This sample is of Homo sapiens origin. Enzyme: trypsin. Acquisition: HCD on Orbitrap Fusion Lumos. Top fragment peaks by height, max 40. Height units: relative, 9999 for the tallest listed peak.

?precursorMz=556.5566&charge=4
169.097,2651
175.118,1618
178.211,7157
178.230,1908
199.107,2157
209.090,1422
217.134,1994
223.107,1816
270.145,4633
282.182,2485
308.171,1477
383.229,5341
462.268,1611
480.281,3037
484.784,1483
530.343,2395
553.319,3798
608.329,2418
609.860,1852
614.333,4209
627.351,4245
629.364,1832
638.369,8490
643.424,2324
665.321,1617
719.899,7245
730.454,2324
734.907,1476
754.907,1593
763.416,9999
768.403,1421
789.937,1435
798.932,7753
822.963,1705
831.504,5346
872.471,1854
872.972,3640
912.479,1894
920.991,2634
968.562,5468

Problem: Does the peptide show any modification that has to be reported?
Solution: Yes. The peptide carries the following: a diglycine remnant of ubiquitin on K18.

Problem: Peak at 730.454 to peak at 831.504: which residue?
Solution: The distance between the peaks is 101.050, which fits the residue mass of threonine (T), 101.048.

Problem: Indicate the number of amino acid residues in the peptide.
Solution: It has 19 residues.

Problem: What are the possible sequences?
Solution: TPAIPFASYGLHHTSLLK[GG]R
Estimated confidence: secure, 98%

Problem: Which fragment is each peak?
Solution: {"169.097": "internal-PA", "175.118": "y1", "199.107": "b2", "270.145": "b3", "282.182": "internal-PAI", "308.171": "internal-GLH", "383.229": "b4", "462.268": "b5-H2O", "480.281": "b5", "484.784": "y7++", "530.343": "y3", "553.319": "y8++", "609.860": "y9++", "614.333": "y15+++", "627.351": "b6", "629.364": "y10-H2O++", "638.369": "y10++", "643.424": "y4", "719.899": "y11++", "730.454": "y5", "754.907": "y12-NH3++", "763.416": "y12++", "789.937": "y13-H2O++", "798.932": "y13++", "831.504": "y6", "872.471": "y14++", "872.972": "y14++ isotope", "912.479": "y15-NH3++", "920.991": "y15++", "968.562": "y7"}

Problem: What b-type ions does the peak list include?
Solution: b2, b3, b4, b5 and b6.